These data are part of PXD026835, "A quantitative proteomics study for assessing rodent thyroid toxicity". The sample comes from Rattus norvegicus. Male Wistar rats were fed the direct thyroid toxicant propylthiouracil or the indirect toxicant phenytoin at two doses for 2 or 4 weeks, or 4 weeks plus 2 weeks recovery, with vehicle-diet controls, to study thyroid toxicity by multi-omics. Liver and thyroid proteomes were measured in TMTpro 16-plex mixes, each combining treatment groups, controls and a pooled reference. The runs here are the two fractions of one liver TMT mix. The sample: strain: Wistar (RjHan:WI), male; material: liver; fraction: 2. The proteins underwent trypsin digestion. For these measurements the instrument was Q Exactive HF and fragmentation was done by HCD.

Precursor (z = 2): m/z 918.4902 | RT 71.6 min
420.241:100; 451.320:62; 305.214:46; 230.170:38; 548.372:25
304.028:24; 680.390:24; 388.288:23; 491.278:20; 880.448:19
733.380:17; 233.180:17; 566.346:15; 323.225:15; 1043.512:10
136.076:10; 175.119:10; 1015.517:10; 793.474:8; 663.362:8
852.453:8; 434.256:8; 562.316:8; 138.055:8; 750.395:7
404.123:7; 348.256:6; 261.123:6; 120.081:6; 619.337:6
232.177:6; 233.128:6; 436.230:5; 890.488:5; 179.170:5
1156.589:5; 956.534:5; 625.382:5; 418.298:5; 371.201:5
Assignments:
451.320  y1 +K[TMTpro]
566.346  y2 +D
680.390  y3 +N
793.474  y4 +I
956.534  y5 +Y
420.241  b1 +[TMTpro]-N[Deamidated]
491.278  b2 +A
562.316  b3 +A
619.337  b4 +G
733.380  b5 +N
880.448  b6 +F
1043.512  b7 +Y
1156.589  b8 +I
663.362  y3-NH3
852.453  a6
1015.517  a7
120.081  Imm-F
136.076  Imm-Y
305.214  tag ion
Shortlist: {"[TMTpro]-N[Deamidated]AAGNFYINDK[TMTpro]": "99%"}
Modified residues: a TMTpro tag on the N-terminus, deamidation on N1 and a TMTpro tag on K11 | Calculated mass: 1834.9711 Da | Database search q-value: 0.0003 | Observed mass: 1834.966 Da | Order not fixed by the main ion series: none